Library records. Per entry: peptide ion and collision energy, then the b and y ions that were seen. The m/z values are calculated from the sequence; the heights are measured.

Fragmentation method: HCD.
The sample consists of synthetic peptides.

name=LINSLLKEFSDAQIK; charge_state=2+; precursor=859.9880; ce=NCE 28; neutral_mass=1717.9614
[147.1128]=36 [y1]
[227.1754]=24 [b2]
[260.1969]=43 [y2]
[341.2183]=25 [b3]
[388.2554]=6 [y3]
[428.2504]=43 [b4]
[459.2926]=85 [y4]
[541.3344]=45 [b5]
[574.3195]=8 [y5]
[630.8453]=8 [b11^2]
[654.4185]=23 [b6]
[661.3515]=30 [y6]
[666.3639]=14 [b12^2]
[689.8824]=17 [y12^2]
[730.3932]=22 [b13^2]
[746.9039]=100 [y13^2]
[803.4460]=27 [y14^2]
[808.4199]=52 [y7]
[911.5560]=32 [b8]
[937.4625]=87 [y8]
[1058.6245]=14 [b9]
[1065.5575]=97 [y9]
[1145.6565]=6 [b10]
[1178.6416]=91 [y10]
[1260.6835]=41 [b11]
[1291.7256]=16 [y11]
[1331.7206]=14 [b12]
[1378.7577]=8 [y12]
[1459.7792]=31 [b13]
[1492.8005]=16 [y13]
//

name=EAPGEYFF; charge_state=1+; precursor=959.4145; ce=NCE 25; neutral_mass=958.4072
[201.0870]=1 [b2]
[313.1547]=3 [y2]
[355.1612]=2 [b4]
[476.2180]=2 [y3]
[484.2038]=5 [b5]
[647.2672]=12 [b6]
[759.3348]=100 [y6]
[794.3356]=13 [b7]
[830.3719]=2 [y7]
//

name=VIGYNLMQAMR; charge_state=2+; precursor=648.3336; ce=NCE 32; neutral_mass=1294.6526
[175.1190]=6 [y1]
[213.1598]=17 [b2]
[270.1812]=10 [b3]
[306.1594]=2 [y2]
[377.1966]=7 [y3]
[505.2551]=10 [y4]
[598.7994]=1 [y10^2]
[636.2956]=23 [y5]
[749.3797]=15 [y6]
[863.4226]=30 [y7]
[1026.4860]=10 [y8]
[1083.5074]=100 [y9]
[1196.5914]=5 [y10]
//